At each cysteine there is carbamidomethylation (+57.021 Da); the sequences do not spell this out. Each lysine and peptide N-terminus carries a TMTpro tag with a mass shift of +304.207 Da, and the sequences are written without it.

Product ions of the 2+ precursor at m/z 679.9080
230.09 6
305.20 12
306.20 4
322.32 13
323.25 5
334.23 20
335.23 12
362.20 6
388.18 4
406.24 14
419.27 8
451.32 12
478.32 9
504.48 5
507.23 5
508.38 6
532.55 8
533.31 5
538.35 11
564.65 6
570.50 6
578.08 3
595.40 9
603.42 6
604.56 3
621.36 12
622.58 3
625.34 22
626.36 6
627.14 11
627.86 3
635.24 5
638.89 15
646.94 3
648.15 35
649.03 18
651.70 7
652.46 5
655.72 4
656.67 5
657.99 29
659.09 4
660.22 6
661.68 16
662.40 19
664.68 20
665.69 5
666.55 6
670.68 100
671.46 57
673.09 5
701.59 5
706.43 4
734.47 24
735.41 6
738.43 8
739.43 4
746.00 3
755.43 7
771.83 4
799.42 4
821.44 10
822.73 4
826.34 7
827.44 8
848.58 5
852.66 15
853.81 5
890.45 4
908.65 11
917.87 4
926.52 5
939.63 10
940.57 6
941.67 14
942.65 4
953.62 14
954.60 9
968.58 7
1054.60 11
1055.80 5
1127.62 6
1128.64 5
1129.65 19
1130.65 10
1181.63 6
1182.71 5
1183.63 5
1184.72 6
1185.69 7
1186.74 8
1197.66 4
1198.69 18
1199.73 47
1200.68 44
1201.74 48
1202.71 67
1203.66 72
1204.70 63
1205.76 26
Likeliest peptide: TTNLSSK 98%
Elemental formula: C46[13C]14H105N11[15N]4O19
Error: -3.5 ppm
Matched intensity: 23%
Organism: Homo sapiens
Observed mass: 1357.801 Da
Marked peaks:
451.32  y1
538.35  y2
625.34  y3
738.43  y4
852.66  y5
953.62  y6
406.24  b1
621.36  b3
734.47  b4
821.44  b5
908.65  b6
603.42  b3-H2O
890.45  b6-H2O
706.43  a4
670.68  precursor-H2O^2
604.56  b3-H2O 13C
626.36  y3 13C
735.41  b4 13C
739.43  y4 13C
853.81  y5 13C
954.60  y6 13C

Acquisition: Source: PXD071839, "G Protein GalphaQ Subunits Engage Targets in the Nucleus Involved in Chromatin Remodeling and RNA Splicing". The sample was prepared from Homo sapiens. Conditions of this sample: strain: HEK293A; material: cells; extract: streptavidin pulldown of biotinylated proteins; multiplexed conditions: Galphaq(Q209L)-TurboID, Galphaq(wild type)-TurboID, TurboID-CaaX control. The proteins were cleaved with trypsin. Setup: Orbitrap Fusion, CID. MS2 resolution: low (0.5 m/z tolerance).